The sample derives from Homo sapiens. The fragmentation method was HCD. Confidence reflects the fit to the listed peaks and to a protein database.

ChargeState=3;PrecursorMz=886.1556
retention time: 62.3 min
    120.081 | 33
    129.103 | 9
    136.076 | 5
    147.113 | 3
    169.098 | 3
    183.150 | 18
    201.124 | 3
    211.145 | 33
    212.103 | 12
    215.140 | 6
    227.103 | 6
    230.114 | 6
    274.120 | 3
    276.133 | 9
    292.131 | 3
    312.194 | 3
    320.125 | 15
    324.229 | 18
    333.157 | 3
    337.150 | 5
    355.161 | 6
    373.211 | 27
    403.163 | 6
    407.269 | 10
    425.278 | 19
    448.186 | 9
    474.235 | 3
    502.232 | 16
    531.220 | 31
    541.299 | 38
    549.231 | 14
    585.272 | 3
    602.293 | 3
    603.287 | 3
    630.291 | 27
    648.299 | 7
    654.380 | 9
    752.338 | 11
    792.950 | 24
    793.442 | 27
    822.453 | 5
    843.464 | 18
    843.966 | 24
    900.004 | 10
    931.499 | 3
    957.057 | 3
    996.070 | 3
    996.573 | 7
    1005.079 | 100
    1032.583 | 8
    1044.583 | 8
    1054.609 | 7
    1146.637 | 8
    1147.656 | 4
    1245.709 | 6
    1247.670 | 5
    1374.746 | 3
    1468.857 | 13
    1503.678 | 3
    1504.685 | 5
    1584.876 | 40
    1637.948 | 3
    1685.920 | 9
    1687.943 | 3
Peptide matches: {"DGFQTVPLITPLEVNHLQLPAPEK": "99%"}
Elemental formula: C122H194N30O36
Explained intensity: 80%
Bond coverage: 15 of 23
Measured neutral mass: 2655.445 Da
Order not fixed by the main ion series: D1-F3, P7-L8, P11-L12, H16-Q18, P20-A21, P22-E23
Assignments:
- F immonium, 120.08
- y1-H2O+, 129.10
- y1+, 147.11
- internal PA, 169.10
- internal PL-CO, 183.15
- internal TV, 201.12
- internal PL, 211.15
- internal QT-H2O, 212.10
- internal IT, 215.14
- internal PE, 227.10
- internal QT, 230.11
- internal FQ, 276.13
- a3+, 292.13
- internal ITP, 312.19
- b3+, 320.13
- internal PLI, 324.23
- internal GFQ, 333.16
- y3+, 373.21
- internal PLIT, 425.28
- b4+, 448.19
- b5-H2O+, 531.22
- y5+, 541.30
- b5+, 549.23
- b6-H2O+, 630.29
- b6+, 648.30
- y6+, 654.38
- y14++, 792.95
- y15++, 843.46
- y15++ 13C, 843.97
- y16++, 900.00
- y18-H2O++, 996.07
- y18-NH3++, 996.57
- y18++, 1005.08
- y9+, 1032.58
- y19++, 1054.61
- y10+, 1146.64
- y11+, 1245.71
- y12+, 1374.75
- y14+, 1584.88
- y15+, 1685.92